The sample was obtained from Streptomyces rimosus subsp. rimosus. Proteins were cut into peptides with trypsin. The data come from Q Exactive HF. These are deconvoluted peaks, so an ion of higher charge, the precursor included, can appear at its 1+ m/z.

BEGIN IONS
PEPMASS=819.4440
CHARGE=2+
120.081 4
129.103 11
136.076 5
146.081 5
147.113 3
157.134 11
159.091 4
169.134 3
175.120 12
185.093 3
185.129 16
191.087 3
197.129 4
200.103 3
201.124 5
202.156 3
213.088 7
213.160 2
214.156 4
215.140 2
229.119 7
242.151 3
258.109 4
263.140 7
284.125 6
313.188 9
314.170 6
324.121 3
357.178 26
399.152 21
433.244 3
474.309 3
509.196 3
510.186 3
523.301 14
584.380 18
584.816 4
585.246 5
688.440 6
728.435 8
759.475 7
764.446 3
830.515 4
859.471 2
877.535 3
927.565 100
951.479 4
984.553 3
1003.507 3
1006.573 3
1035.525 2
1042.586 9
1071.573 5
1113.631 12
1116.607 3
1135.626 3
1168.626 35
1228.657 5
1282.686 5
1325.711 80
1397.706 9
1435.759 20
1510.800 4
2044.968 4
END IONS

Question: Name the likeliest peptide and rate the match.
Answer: LAQPDADPAATLSVLR, almost certain

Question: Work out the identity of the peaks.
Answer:
a2: 157.134
y1: 175.120
int(PD-28): 185.093
b2: 185.129
int(TL-18): 197.129
int(AQ): 200.103
int(LS): 201.124
int(PD): 213.088
int(VL): 213.160
int(TL): 215.140
int(PDA): 284.125
b3: 313.188
int(PDAD): 399.152
y4: 474.309
y6: 688.440
y7: 759.475
y8: 830.515
y9: 927.565
y10: 1042.586
y11: 1113.631
y12: 1228.657
y13: 1325.711
y14-18: 1435.759